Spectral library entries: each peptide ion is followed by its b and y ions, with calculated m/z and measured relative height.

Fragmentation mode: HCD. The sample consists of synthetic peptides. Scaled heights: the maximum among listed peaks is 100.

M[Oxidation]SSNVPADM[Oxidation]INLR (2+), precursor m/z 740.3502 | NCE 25
[945.482,100%] [y8]
[535.218,50%] [b5]
[436.150,9%] [b4]
[235.075,8%] [b2]
[473.245,5%] [y8++]
[1044.551,5%] [y9]
[1158.594,5%] [y10]
[1245.626,4%] [y11]
[175.119,2%] [y1]
[322.107,2%] [b3]
[402.246,2%] [y3]
[662.365,2%] [y5]
[777.392,2%] [y6]
[848.429,2%] [y7]

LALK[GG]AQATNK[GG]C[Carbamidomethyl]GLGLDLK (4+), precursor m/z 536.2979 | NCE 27
[545.329,100%] [y5]
[185.128,67%] [b2]
[260.197,63%] [y2]
[653.354,56%] [y16+++]
[702.369,55%] [y12++]
[715.435,54%] [y7]
[875.466,44%] [y8]
[616.327,43%] [y10++]
[666.851,37%] [y11++]
[677.034,29%] [y17+++]
[801.917,25%] [y14++]
[147.113,23%] [y1]
[559.305,22%] [y9++]
[615.660,20%] [y15+++]
[375.224,19%] [y3]
[488.308,11%] [y4]
[658.413,11%] [y6]
[922.986,11%] [y15++]
[370.227,10%] [b6++]
[611.388,10%] [b5]
[298.213,9%] [b3]
[540.350,9%] [b4]
[742.886,9%] [b12++]
[405.745,7%] [b7++]
[810.483,7%] [b7]
[1117.603,7%] [y9]
[270.679,6%] [b4++]
[739.446,6%] [b6]
[766.398,6%] [y13++]
[306.197,5%] [b5++]

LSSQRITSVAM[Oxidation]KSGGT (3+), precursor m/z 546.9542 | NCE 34
[763.386,100%] [y15++]
[667.308,96%] [y7]
[449.235,85%] [y5]
[201.123,75%] [b2]
[719.870,74%] [y14++]
[731.888,54%] [b14++]
[596.271,53%] [y6]
[572.315,37%] [b5]
[873.479,37%] [b8]
[120.066,31%] [y1]
[334.158,20%] [y7++]
[760.398,17%] [b15++]
[685.399,14%] [b6]
[766.376,13%] [y8]
[853.408,13%] [y9]
[286.661,11%] [b5++]
[676.354,11%] [y13++]
[786.447,11%] [b7]
[321.140,10%] [y4]
[177.087,9%] [y2]
[972.547,9%] [b9]
[393.727,7%] [b7++]
[612.324,7%] [y12++]
[954.456,7%] [y10]
[437.243,6%] [b8++]
[534.274,5%] [y11++]
[298.639,4%] [y6++]
[383.692,4%] [y8++]
[343.203,3%] [b6++]
[703.377,3%] [b13++]
[1043.584,3%] [b10]
[225.121,2%] [y5++]
[288.155,2%] [b3]